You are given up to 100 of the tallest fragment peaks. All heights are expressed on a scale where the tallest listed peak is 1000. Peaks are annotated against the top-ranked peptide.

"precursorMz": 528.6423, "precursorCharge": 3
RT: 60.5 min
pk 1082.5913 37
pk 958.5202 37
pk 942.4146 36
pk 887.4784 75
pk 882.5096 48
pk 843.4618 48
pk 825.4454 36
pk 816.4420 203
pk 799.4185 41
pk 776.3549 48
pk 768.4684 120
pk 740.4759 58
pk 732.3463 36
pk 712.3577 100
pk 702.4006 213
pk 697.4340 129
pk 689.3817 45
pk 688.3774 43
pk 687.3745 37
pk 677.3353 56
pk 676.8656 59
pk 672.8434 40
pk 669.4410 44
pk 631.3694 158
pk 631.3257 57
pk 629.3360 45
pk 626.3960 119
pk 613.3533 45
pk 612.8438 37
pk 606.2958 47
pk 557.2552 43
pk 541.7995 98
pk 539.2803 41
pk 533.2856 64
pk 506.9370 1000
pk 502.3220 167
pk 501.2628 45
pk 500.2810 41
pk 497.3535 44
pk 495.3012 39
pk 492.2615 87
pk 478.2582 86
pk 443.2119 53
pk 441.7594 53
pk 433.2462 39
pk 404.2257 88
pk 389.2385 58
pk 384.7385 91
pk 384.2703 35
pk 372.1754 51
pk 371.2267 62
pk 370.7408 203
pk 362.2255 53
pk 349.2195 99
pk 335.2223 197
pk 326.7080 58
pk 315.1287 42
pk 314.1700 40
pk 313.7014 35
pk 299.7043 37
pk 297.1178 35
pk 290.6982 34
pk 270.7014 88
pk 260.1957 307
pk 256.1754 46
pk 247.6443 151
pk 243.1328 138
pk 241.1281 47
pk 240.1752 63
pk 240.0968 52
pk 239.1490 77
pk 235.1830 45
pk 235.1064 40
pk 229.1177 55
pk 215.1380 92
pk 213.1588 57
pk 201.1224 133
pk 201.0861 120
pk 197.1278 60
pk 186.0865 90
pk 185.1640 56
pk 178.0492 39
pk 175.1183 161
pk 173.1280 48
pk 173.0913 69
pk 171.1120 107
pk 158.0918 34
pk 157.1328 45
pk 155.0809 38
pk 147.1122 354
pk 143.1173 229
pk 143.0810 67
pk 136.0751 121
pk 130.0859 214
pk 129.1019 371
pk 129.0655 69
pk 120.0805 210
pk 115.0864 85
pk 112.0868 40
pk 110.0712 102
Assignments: Imm-R-17 112.0868; b2-17^2 120.0805; y1-18 129.1019; y1-17 130.0859; y1 147.1122; b2-17 239.1490; b4-18^2 240.1752; b2 256.1754; y2 260.1957; int NAE-18 297.1178; b5^2 313.7014; int LEA 314.1700; int NAE 315.1287; b6^2 349.2195; y3-18 371.2267; int ELE 372.1754; b3 384.2703; b7^2 384.7385; y3 389.2385; b8-17^2 433.2462; b8^2 441.7594; int AELE 443.2119; b4 497.3535; y4 502.3220; b10-17^2 533.2856; b10^2 541.7995; y5-18 613.3533; b5 626.3960; y5 631.3694; a6 669.4410; b6 697.4340; y6 702.4006; a7 740.4759; b7 768.4684; y7-17 799.4185; y7 816.4420; b8 882.5096; y8 887.4784; y9 958.5202; b10 1082.5913
What it could be:
- VRKLEAANAELELK [99%]
Molecular formula: C69H122N20O22 | Monoisotopic mass: 1582.9043 Da | Precursor error: +0.5 ppm | Intensity explained: 44% | Backbone bonds with an ion: 12 of 13 | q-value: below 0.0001 | Protein match: Keratin, type I cytoskeletal 13-like (LOC115575999, A0A671WEC4) | Location: 117-130 | Neutral mass: 1582.905 Da | Order not fixed by the main ion series: V1-R2

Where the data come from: Origin (species): Sparus aurata. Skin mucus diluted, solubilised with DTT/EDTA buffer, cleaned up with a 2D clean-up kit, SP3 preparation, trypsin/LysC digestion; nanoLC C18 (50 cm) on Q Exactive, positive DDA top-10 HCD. The sample: material: skin mucus; treatment: hypoxia. Digestion was done with trypsin. Mass spectrometer: Q Exactive.